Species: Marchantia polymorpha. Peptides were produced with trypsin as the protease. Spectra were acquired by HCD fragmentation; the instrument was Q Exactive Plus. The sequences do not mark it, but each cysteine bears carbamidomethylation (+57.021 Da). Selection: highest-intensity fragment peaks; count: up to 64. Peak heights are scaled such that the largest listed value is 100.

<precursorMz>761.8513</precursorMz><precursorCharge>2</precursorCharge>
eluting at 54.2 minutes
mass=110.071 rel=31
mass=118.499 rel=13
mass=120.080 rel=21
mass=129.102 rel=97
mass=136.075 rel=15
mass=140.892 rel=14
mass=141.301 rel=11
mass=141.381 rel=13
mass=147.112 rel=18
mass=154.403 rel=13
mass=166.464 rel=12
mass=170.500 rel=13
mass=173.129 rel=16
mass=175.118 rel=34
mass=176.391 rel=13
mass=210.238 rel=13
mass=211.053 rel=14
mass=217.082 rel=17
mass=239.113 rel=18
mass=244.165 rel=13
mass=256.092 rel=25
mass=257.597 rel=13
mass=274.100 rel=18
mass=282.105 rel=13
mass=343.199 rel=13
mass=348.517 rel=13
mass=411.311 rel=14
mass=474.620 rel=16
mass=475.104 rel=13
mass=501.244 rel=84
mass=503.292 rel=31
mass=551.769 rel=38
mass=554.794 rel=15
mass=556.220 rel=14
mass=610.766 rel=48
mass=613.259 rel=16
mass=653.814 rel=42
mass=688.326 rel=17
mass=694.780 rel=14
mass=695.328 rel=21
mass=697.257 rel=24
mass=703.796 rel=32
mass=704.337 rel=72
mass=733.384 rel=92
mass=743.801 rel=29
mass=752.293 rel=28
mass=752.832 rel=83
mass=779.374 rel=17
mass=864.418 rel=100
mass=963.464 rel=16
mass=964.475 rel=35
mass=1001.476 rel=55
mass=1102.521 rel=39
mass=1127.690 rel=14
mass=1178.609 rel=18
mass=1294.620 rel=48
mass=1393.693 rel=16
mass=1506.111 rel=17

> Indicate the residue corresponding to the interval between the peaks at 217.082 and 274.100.
Here the gap is 57.018, a match for glycine (G) with its residue mass of 57.021.

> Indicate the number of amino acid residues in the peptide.
A total of 13 residues.

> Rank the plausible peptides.
DTGFTHMTEIQSR [confident, 99%]

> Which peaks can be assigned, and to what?
110.071  imm(H)
120.080  imm(F)
175.118  y1
217.082  b2
239.113  int(TH)
256.092  b3-18
274.100  b3
501.244  y8(2+)
503.292  y4
551.769  y9(2+)
653.814  y11(2+)
695.328  y12-18(2+)
704.337  y12(2+)
733.384  y6
752.832  p-18(2+)
864.418  y7
1001.476  y8
1102.521  y9

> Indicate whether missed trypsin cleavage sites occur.
There are none.

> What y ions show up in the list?
y1, y4, y6, y7, y8, y9, y11 and y12.

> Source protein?
ATP-dependent RNA helicase (AXG93_4875s1170, A0A176WML7), residues 151 to 163.